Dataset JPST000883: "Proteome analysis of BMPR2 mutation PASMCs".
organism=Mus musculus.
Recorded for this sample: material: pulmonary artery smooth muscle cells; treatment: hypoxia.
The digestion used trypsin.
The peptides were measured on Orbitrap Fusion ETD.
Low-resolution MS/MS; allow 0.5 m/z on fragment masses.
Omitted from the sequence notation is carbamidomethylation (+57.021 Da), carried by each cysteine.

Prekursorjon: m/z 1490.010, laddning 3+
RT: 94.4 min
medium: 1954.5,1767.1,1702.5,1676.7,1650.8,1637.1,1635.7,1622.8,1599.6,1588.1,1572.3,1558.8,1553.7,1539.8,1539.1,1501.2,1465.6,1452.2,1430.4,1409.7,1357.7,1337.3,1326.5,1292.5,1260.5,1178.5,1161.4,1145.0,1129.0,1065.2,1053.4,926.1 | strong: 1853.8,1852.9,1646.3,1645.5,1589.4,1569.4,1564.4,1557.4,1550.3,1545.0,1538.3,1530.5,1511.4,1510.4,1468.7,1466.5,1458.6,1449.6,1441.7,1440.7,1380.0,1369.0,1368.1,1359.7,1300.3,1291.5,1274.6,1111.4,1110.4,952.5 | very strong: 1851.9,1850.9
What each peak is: 952.5 = y7 | 1053.4 = y8 | 1409.7 = y11 | 1851.9 = y15 | 1589.4 = y27++ | 1645.5 = y28++ | 1702.5 = y29++ | 1767.1 = y30++ | 1065.2 = b9 | 1291.5 = b11 | 1357.7 = b24++ | 1465.6 = b26++ | 1530.5 = b27++ | 1622.8 = y13-NH3 | 1161.4 = b10-NH3 | 1300.3 = b23-H2O++ | 1292.5 = b11 13C | 1852.9 = y15 13C
Suggested sequence: GLFDEEMNEILTDPSDDTKGFFDPN[Deamidated]TEENLTYLQLMER (confidence 40%); GLFDEEMNEILTDPSDDTKGFFDPNTEEN[Deamidated]LTYLQLMER (confidence 15%); GLFDEEMNEILTDPSDDTKGFFDPNTEENLTYLQLMER selected as M+1 (confidence 10%)
Precursor neutral mass: 4467.008 Da